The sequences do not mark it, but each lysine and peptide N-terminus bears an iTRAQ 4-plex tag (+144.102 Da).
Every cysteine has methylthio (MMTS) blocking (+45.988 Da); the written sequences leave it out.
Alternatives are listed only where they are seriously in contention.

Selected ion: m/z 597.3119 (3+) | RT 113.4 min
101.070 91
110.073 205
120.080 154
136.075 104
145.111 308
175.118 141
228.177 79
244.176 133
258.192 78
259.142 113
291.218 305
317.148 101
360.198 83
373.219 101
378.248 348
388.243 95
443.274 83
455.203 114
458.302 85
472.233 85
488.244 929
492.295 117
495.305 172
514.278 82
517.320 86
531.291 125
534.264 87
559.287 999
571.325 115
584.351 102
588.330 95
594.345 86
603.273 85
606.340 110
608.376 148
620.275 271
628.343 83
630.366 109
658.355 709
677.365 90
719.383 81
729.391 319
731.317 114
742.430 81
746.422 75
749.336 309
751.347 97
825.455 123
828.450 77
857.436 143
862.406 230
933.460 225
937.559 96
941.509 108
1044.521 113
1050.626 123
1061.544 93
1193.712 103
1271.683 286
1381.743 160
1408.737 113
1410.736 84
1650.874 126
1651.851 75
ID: VEDAVAQALEMGQER (90%)
Chemical formula: C71[13C]3H124N21[15N]O27S
Precursor mass error: +19.0 ppm
Bond coverage: 11 of 14
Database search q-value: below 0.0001
From protein: Lon protease (lon-2, B7J6T4)
Position in protein: 774-788
Organism: Acidithiobacillus ferrooxidans
Observed mass: 1788.914 Da
Order not fixed by the main ion series: M11-E14
What each peak is: 175.118 = y1+ +R, 620.275 = y5+, 749.336 = y6+ +E, 862.406 = y7+ +L, 933.460 = y8+ +A, 244.176 = b1+ +V, 373.219 = b2+ +E, 488.244 = b3+ +D, 559.287 = b4+ +A, 658.355 = b5+ +V, 729.391 = b6+ +A, 857.436 = b7+ +Q, 731.317 = y6-H2O+, 531.291 = a4+, 101.070 = immonium Q

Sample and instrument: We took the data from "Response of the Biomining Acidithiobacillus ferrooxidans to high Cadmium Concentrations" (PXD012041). The biological material was derived from Acidithiobacillus ferrooxidans ATCC 53993. Cells washed, sonicated; proteins precipitated, reduced (TCEP), alkylated (MMTS), trypsin-digested, iTRAQ 4-plex labelled (114 control, 115 adapted 100 mM CdSO4, 116 75 mM CdSO4 shock), pooled; nanoLC C18 250 min gradient, TripleTOF 5600 IDA. Sample conditions: strain: ATCC 53993; material: cells; itraq mix: control (114), adapted to 100 mM CdSO4 (115), 60 min shock in 75 mM CdSO4 (116). Digested with trypsin. These spectra were measured on TripleTOF 5600.